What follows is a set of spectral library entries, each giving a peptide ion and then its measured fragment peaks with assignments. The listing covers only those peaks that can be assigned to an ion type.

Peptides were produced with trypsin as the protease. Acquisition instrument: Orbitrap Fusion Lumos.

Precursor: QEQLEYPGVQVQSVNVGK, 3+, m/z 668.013
204.133 = 424 y2
240.097 = 230 b2-H2O
254.149 = 236 internal PGV
301.150 = 233 internal SVN
303.202 = 461 y3
369.140 = 845 b3-NH3
382.208 = 624 internal PGVQ
386.167 = 329 b3
400.220 = 251 y4-NH3
417.243 = 478 y4
482.225 = 346 b4-NH3
603.344 = 1000 y6
610.284 = 451 b5-H2O
611.269 = 418 b5-NH3
714.377 = 651 y7-NH3
731.401 = 740 y7
773.342 = 507 b6-H2O
791.356 = 581 b6
830.465 = 861 y8
941.505 = 252 y9-NH3
945.436 = 288 b8
958.518 = 430 y9
How sure: 0.99

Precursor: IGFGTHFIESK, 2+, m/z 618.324
120.081 = 591 immonium F
129.102 = 654 y1-H2O
130.086 = 135 y1-NH3
147.113 = 293 y1
171.113 = 163 b2
234.145 = 689 y2
345.177 = 204 y3-H2O
363.188 = 157 y3
380.704 = 141 y6++
443.205 = 281 internal FGTH
476.272 = 217 y4
561.785 = 414 y10++
623.342 = 443 y5
742.375 = 145 b7-H2O
861.443 = 249 y7
873.464 = 152 b8
918.470 = 1000 y8
1047.535 = 184 y9-H2O
1065.540 = 594 y9
1104.550 = 359 y10-H2O
1122.563 = 741 y10
How sure: 0.99

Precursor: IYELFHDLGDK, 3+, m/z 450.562
120.080 = 249 immonium F
129.102 = 195 y1-H2O
130.086 = 144 y1-NH3
136.076 = 1000 immonium Y
147.113 = 195 y1
215.139 = 256 internal EL-CO
243.134 = 97 internal EL
249.160 = 327 a2
253.093 = 190 internal HD
257.139 = 45 internal FH-CO
262.140 = 98 y2
265.118 = 513 internal YE-CO
277.155 = 59 b2
285.135 = 136 internal FH
293.113 = 510 internal YE
319.162 = 178 y3
366.177 = 71 internal HDL
398.218 = 52 internal LFH
400.162 = 200 internal FHD
406.198 = 103 b3
423.198 = 43 internal HDLG
432.246 = 399 y4
513.247 = 196 internal LFHD
527.263 = 30 internal ELFH
547.273 = 485 y5
666.323 = 70 y6-H2O
684.333 = 909 y6
813.391 = 53 y7-H2O
831.402 = 860 y7
944.484 = 574 y8
1055.511 = 400 y9-H2O
1073.522 = 224 y9
1236.593 = 100 y10
How sure: 0.99

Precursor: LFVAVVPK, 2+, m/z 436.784
101.107 = 11 immonium K
120.080 = 546 immonium F
129.102 = 109 y1-H2O
130.086 = 30 y1-NH3
143.118 = 38 internal VA-CO
147.112 = 104 y1
171.113 = 165 internal VA
171.149 = 23 internal VV-CO
197.129 = 25 internal VP
199.144 = 11 internal VV
219.149 = 74 internal FV-CO
233.165 = 645 a2
244.166 = 1000 y2
247.144 = 52 internal FV
261.160 = 242 b2
270.181 = 389 internal VAV
318.181 = 122 internal FVA
343.234 = 143 y3
360.228 = 24 b3
367.233 = 14 internal AVVP
369.247 = 44 internal VAVV
417.250 = 141 internal FVAV
431.265 = 12 b4
442.301 = 42 y4
512.320 = 31 b5-H2O
513.339 = 168 y5
530.329 = 118 b5
612.408 = 254 y6
759.475 = 81 y7
How sure: 0.99